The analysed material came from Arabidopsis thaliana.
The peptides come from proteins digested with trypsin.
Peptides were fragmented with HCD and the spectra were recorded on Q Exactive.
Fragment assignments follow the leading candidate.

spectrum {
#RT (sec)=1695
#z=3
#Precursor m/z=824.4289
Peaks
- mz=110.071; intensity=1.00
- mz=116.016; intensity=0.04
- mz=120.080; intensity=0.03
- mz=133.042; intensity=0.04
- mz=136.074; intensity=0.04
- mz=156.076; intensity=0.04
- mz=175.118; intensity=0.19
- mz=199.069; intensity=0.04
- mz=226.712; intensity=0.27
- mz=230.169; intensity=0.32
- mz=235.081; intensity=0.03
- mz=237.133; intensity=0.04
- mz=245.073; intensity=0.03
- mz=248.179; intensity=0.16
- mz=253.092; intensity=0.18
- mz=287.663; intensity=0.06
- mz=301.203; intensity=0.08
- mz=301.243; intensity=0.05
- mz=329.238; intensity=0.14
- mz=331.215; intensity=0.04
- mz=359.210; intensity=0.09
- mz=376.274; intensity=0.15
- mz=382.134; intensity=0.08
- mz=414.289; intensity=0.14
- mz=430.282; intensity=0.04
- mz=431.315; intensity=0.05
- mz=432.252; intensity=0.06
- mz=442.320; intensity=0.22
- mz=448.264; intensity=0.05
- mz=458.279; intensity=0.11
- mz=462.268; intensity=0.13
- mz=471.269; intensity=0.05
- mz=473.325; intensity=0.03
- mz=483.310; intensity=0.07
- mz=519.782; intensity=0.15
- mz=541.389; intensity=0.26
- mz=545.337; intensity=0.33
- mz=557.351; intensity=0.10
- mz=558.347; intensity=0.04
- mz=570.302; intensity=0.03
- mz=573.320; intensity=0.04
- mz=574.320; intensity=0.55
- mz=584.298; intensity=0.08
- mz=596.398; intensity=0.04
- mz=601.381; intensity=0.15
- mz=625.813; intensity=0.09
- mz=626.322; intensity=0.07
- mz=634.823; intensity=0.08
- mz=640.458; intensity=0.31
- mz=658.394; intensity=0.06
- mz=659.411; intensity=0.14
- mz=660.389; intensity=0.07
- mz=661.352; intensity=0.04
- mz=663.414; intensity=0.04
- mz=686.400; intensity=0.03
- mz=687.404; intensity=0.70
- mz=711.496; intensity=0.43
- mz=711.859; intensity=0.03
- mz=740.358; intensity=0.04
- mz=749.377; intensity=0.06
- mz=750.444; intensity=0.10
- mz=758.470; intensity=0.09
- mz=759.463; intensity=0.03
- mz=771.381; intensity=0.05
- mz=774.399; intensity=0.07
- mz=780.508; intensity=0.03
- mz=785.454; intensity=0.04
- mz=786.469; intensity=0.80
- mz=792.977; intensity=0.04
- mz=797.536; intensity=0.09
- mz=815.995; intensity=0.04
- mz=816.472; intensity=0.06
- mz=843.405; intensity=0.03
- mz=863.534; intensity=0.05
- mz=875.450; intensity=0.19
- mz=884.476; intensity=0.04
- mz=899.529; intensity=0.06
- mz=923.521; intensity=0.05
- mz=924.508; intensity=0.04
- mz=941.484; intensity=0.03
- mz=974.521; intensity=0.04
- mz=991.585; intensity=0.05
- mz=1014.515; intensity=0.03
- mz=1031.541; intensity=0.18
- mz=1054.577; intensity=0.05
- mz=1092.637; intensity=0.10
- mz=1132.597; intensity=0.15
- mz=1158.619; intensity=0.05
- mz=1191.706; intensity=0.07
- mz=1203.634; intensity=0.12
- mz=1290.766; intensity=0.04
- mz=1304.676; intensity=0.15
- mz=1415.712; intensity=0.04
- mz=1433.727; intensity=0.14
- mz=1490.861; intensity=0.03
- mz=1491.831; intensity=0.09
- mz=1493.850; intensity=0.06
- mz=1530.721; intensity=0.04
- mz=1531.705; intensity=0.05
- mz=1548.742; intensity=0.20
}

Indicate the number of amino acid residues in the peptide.
Length: 21 residues.

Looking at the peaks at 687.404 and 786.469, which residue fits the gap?
Gap 99.065: valine (V), residue mass 99.068.

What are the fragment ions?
[(175.118, "y1"), (432.252, "y4"), (545.337, "y5"), (774.399, "y7"), (875.450, "y8"), (974.521, "y9"), (1031.541, "y10"), (1132.597, "y11"), (1203.634, "y12"), (1304.676, "y13"), (1433.727, "y14"), (1548.742, "y15"), (843.405, "y16++"), (301.203, "b1"), (414.289, "b2"), (574.320, "b3"), (687.404, "b4"), (786.469, "b5"), (923.521, "b6"), (462.268, "b6++"), (519.782, "b7++"), (584.298, "b8++"), (634.823, "b9++"), (749.377, "b12++"), (1014.515, "y10-NH3"), (1415.712, "y14-H2O"), (1530.721, "y15-H2O"), (1531.705, "y15-NH3"), (625.813, "b9-H2O++"), (626.322, "b9-NH3++"), (711.859, "b11-H2O++"), (659.411, "a4"), (758.470, "a5"), (237.133, "int(VH)"), (245.073, "int(N[Deamidated]E)"), (253.092, "int(HN[Deamidated])"), (382.134, "int(HN[Deamidated]E)"), (110.071, "imm H"), (133.042, "imm C(cam)"), (230.169, "tag ion"), (759.463, "a5 13C")]

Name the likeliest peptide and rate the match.
1. [TMT6plex]-AIC[Carbamidomethyl]IVHN[Deamidated]ETATGVTNDISAVR: 0.99

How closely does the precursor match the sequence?
From the calculated m/z, 824.4302, an error of -1.6 ppm follows.